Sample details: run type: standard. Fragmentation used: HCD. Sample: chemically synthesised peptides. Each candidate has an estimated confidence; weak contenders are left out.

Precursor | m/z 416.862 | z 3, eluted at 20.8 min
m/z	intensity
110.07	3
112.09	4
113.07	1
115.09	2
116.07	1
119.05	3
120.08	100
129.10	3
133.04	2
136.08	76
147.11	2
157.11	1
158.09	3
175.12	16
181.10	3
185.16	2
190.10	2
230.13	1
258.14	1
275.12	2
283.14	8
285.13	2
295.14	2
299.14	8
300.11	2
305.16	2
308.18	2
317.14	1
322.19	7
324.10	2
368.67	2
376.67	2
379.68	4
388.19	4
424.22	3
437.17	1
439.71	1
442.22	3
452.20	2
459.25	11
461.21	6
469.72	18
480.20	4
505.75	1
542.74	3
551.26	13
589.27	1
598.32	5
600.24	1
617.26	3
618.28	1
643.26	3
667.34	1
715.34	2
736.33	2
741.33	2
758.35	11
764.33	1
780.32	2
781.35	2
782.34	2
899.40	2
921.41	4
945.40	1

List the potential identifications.
FYYC[+57.0215]RHFR
Conf.: 0.99

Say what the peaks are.
175.12 y1; 322.19 y2; 459.25 y3; 230.13 y3^2+; 308.18 y4^2+; 388.19 y5^2+; 469.72 y6^2+; 551.26 y7^2+; 157.11 y1-H2O; 158.09 y1-NH3; 305.16 y2-NH3; 442.22 y3-NH3; 598.32 y4-NH3; 758.35 y5-NH3; 379.68 y5-NH3^2+; 921.41 y6-NH3; 461.21 y6-NH3^2+; 542.74 y7-NH3^2+; 283.14 a2; 285.13 int HF; 317.14 int C[+57.0215]R; 324.10 int YC[+57.0215]; 480.20 int YC[+57.0215]R; 617.26 int YC[+57.0215]RH; 643.26 int YYC[+57.0215]R; 110.07 imm(H); 112.09 imm(R-NH3); 120.08 imm(F); 133.04 imm(C(cam)); 136.08 imm(Y)

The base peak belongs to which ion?
Peak m/z 120.08 -> imm(F): the immonium ion of phenylalanine.